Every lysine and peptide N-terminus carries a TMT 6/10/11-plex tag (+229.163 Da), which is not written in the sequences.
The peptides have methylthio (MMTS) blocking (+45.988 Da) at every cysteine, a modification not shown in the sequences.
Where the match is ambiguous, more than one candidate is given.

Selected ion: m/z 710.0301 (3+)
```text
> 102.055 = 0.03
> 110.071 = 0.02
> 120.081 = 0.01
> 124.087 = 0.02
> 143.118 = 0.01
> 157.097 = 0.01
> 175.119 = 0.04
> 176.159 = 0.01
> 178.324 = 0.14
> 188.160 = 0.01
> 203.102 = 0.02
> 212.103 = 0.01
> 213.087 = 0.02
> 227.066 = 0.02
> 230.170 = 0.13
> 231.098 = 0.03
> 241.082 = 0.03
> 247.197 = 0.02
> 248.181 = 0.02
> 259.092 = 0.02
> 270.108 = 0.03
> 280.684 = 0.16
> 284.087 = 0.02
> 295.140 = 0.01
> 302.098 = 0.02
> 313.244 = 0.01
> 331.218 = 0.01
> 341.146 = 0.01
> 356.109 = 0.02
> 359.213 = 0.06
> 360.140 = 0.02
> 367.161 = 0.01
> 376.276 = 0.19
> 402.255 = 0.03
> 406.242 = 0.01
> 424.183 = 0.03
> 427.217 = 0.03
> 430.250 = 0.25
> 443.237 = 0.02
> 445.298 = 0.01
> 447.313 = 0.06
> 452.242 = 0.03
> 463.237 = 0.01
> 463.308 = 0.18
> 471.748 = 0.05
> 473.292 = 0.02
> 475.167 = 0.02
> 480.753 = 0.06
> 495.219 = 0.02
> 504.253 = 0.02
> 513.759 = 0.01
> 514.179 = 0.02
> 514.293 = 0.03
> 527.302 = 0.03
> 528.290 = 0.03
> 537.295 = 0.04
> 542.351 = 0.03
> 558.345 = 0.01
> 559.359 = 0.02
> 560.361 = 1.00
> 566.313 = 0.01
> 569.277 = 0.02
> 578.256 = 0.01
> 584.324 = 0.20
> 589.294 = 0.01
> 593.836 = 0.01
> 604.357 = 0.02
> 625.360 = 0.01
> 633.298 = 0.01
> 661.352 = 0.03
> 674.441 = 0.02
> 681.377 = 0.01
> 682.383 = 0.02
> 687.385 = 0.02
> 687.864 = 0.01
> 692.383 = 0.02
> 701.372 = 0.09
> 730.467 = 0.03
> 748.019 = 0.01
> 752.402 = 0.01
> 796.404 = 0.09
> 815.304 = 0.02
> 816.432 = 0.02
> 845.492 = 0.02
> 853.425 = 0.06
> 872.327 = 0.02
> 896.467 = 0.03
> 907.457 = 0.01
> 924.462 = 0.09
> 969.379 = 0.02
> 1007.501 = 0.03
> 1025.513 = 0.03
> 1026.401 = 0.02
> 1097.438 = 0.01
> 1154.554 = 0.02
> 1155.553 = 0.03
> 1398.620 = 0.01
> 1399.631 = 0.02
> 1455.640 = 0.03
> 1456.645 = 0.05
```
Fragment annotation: y1 (376.28) | y2 (463.31) | y3 (560.36) | y3^2 (280.68) | y5 (730.47) | y6 (845.49) | b1 (359.21) | b2 (430.25) | b3 (527.30) | b4 (584.32) | b5 (681.38) | b6 (796.40) | b7 (853.43) | b8 (924.46) | b9 (1025.51) | b10 (1154.55) | b12 (1398.62) | b13 (1455.64) | y2-18 (445.30) | y3-18 (542.35) | b4-18 (566.31) | b9-18 (1007.50) | a1 (331.22) | a2 (402.26) | a8 (896.47) | int TE-28 (203.10) | int PN[+0.9840] (213.09) | int TE (231.10) | int EE-18 (241.08) | int EE (259.09) | int GPN[+0.9840] (270.11) | int EDG-18 (284.09) | int EDG (302.10) | int PN[+0.9840]GA (341.15) | int TEE (360.14) | int PGPN[+0.9840] (367.16) | int PGPN[+0.9840]G (424.18) | int TEED (475.17) | int PGPN[+0.9840]GA (495.22) | Imm-E (102.06) | tag ion (230.17) | b12 iso1 (1399.63) | b13 iso1 (1456.65)
Candidates: {"EAPGPN[+0.9840]GATEEDGIPSK": 0.99}
Mods: deamidation on N6; Calculated monoisotopic mass: 2127.0737 Da; Matched intensity: 70%; Backbone bonds with an ion: 16 of 16; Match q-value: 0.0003; From protein: Choline-phosphate cytidylyltransferase A (Pcyt1a, P49586); Neutral mass: 2127.068 Da

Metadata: Species of origin: Mus musculus. Cleaved with trypsin. The instrument used was Orbitrap Fusion Lumos.